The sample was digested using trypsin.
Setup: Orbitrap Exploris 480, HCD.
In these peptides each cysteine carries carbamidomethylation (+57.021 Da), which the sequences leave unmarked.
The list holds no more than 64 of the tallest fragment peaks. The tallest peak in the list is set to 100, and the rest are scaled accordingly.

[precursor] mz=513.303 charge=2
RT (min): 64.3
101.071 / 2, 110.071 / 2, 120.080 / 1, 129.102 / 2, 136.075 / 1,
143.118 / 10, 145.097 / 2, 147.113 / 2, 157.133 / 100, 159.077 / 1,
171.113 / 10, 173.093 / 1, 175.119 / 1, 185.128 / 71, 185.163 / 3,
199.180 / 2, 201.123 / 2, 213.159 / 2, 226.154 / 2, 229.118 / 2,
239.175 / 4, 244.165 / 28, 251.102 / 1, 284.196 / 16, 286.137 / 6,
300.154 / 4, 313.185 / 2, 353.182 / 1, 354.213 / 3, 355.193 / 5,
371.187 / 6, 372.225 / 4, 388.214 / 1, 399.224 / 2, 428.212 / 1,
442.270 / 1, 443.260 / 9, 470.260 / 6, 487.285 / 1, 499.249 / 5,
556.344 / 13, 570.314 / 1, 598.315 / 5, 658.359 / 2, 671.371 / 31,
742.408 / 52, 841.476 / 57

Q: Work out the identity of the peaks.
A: 147.113 y1 +K | 244.165 y2 +P | 372.225 y3 +Q | 443.260 y4 +A | 556.344 y5 +L | 671.371 y6 +D | 742.408 y7 +A | 841.476 y8 +V | 185.128 b2 +AI | 284.196 b3 +V | 470.260 b5 +AD | 129.102 y1-H2O | 226.154 y2-H2O | 354.213 y3-H2O | 355.193 y3-NH3 | 157.133 a2 | 143.118 internal VA-CO | 171.113 internal VA | 185.163 internal IV-CO | 201.123 internal DL-CO | 213.159 internal IV | 229.118 internal DL | 286.137 internal VAD | 300.154 internal ADL | 313.185 internal LAQ | 399.224 internal IVAD | 428.212 internal DLAQ | 101.071 immonium Q

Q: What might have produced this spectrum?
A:
1. AIVADLAQPK - 99%

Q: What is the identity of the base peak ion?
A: For m/z 157.133, the assignment is a2: the first 2 residues (AI), charge 1+, minus CO.

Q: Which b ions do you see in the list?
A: b2, b3 and b5.